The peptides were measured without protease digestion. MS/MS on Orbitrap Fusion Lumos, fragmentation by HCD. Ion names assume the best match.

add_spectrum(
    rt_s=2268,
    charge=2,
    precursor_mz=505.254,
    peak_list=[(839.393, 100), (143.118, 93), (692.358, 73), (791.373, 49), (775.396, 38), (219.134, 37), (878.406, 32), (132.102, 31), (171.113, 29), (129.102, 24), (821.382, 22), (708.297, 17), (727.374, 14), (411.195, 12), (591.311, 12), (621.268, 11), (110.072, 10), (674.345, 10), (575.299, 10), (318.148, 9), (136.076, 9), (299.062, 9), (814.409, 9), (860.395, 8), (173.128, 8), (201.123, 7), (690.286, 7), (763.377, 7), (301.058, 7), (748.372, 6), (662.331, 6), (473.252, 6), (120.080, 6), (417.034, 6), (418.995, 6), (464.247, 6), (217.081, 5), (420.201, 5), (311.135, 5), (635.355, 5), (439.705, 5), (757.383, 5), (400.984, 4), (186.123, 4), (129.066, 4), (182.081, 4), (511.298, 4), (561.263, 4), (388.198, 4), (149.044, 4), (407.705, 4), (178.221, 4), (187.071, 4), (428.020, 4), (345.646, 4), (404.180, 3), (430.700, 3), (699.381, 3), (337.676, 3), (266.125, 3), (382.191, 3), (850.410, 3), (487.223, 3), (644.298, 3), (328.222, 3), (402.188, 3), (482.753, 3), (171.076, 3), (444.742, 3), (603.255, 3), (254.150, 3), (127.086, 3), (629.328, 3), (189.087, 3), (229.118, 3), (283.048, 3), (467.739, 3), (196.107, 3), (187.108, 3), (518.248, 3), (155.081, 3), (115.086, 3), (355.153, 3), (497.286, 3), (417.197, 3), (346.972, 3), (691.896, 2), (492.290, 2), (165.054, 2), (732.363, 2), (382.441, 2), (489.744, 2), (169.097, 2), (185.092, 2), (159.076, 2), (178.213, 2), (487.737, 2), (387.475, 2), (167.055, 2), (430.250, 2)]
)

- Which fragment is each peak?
  y1 +L (132.102), y2 +S (219.134), y5 +RSE (591.311), y6 +T (692.358), y7 +M[+15.9949] (839.393), y7^2 (420.201), b2 +GL (171.113), b3 +M[+15.9949] (318.148), b5 +TR (575.299), b6 +S (662.331), b7 +E (791.373), b8 +S (878.406), b8^2 (439.705), y2-18 (201.123), y4-18 (417.197), y6-18 (674.345), y6-18^2 (337.676), y7-64 (775.396), y7-18 (821.382), y7-64^2 (388.198), y7-18^2 (411.195), y8-18^2 (467.739), b3-64 (254.150), b5-64 (511.298), b7-64 (727.374), b8-64 (814.409), b8-18 (860.395), b8-18^2 (430.700), a2 (143.118), a7 (763.377), a8 (850.410), prec-64^2 (473.252), internal SE-28 (189.087), internal SE (217.081)

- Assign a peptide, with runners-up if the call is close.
  1. GLM[+15.9949]TRSESL, probability 99%